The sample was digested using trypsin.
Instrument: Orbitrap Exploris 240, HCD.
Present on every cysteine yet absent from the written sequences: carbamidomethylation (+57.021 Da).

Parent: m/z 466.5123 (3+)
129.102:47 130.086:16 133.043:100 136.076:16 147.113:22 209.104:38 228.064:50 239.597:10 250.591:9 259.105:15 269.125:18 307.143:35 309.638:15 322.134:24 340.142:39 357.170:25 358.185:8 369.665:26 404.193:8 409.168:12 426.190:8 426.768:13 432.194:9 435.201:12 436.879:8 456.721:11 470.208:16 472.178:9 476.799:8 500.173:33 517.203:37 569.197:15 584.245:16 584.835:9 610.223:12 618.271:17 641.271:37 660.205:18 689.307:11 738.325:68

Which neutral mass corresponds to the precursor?
1396.515 Da, the result of (m/z minus 1.00728) times 3.

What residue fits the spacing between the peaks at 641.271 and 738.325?
Between the peaks lies a gap of 97.054, matching proline (P), for which the residue mass is 97.053.

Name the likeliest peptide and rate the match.
HAMCCPGNYCK
Probability correct: 0.99

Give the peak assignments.
y1	147.113
y2	307.143
y3	470.208
y4	584.245
y5	641.271
y6	738.325
y6^2+	369.665
b2	209.104
b3	340.142
b4	500.173
b4^2+	250.591
b5	660.205
y1-H2O	129.102
y1-NH3	130.086
b3-H2O	322.134
a4	472.178
internal-PGN	269.125
C(cam) immonium	133.043
Y immonium	136.076

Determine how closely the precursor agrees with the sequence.
Calc. m/z 466.5121, error +0.4 ppm.